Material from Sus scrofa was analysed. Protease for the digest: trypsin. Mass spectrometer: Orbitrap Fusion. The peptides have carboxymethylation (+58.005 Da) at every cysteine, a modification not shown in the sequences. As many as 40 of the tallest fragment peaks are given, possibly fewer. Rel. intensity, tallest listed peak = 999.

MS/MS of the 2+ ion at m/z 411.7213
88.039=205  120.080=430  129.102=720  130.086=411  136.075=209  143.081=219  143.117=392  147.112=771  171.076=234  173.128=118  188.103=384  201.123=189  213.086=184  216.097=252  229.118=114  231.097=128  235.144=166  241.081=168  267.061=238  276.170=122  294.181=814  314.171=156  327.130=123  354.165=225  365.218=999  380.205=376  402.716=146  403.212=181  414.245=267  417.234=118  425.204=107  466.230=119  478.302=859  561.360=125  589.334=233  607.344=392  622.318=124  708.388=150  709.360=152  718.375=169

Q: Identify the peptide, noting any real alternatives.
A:
1. NTEIAFK | 0.99

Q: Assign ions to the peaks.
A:
- 120.080: imm(F)
- 129.102: y1-H2O+
- 130.086: y1-NH3+
- 147.112: y1+
- 188.103: a2+
- 213.086: internal TE-H2O
- 216.097: b2+
- 231.097: internal TE
- 276.170: y2-H2O+
- 294.181: y2+
- 314.171: internal EIA
- 327.130: b3-H2O+
- 365.218: y3+
- 402.716: prec-H2O++
- 403.212: prec-NH3++
- 478.302: y4+
- 589.334: y5-H2O+
- 607.344: y5+
- 708.388: y6+

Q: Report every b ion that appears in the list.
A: b2.

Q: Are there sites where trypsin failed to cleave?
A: No missed sites.

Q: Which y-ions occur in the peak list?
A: y1, y2, y3, y4, y5 and y6.